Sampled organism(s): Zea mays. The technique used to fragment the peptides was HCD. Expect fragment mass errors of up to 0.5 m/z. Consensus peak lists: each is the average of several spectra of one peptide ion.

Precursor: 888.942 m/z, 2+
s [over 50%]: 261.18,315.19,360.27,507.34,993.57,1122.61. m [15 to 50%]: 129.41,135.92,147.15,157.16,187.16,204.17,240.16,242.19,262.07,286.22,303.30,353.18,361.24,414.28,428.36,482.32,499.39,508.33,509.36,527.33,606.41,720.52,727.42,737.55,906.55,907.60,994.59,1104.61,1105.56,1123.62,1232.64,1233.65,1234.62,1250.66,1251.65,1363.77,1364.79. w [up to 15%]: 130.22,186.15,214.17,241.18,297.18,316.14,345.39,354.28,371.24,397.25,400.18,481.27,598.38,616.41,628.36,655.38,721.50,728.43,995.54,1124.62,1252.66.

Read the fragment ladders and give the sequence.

The precursor appears at m/z 888.942 with charge 2+; its neutral mass is 1775.869 Da.

Stepping through the y ions from the C-terminus, beginning from water plus a proton (19.018):
y1 147.15: +128.13 = K/Q
y2 204.17: +57.02 = G
y3 261.18: +57.01 = G
y4 360.27: +99.09 = V
y5 507.34: +147.07 = F
y6 606.41: +99.07 = V
y7 720.52: +114.11 = N
y 906.55: +186.03 = possibly W, or A + D, or E + G, or S + V (order not shown)
y 993.57: +87.02 = S
y 1122.61: +129.04 = E
y 1250.66: +128.05 = K/Q
y 1363.77: +113.11 = L/I
Whole peptide (MH+) minus the last y ion: 413.11 = a gap (residues unknown)

b series read N-terminus first; origin at a proton (1.007):
b 157.16: +156.15 = possibly R, or G + V (order not shown)
b 286.22: +129.06 = E
b 414.28: +128.06 = K/Q
b 527.33: +113.05 = L/I
b 655.38: +128.05 = K/Q

These steps get as far as [156.15 Da]E(K/Q)L(K/Q)ES[186.03 Da]NVFVGG(K/Q), leaving the gaps open. L is written for L/I.

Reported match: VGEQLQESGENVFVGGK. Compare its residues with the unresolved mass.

- VG: calculated 156.090, observed 156.15
- GE: calculated 186.064, observed 186.03
Whole peptide: calculated 1775.869 Da, measured 1775.869.

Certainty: 0.99
Ions assigned:
y1 +K: 147.15
y2 +G: 204.17
y3 +G: 261.18
y4 +V: 360.27
y5 +F: 507.34
y6 +V: 606.41
y7 +N: 720.52
y9 +GE: 906.55
y10 +S: 993.57
y11 +E: 1122.61
y12 +Q: 1250.66
y13 +L: 1363.77
b2 +VG: 157.16
b3 +E: 286.22
b4 +Q: 414.28
b5 +L: 527.33
b6 +Q: 655.38
y2-H2O: 186.15
y2-NH3: 187.16
y11-H2O: 1104.61
y12-H2O: 1232.64
y12-NH3: 1233.65
b4-NH3: 397.25
a5: 499.39
y4 isotope: 361.24
y5 isotope: 508.33
y9 isotope: 907.60
y10 isotope: 994.59
y11 isotope: 1123.62
y12-NH3 isotope: 1234.62
y12 isotope: 1251.65
y13 isotope: 1364.79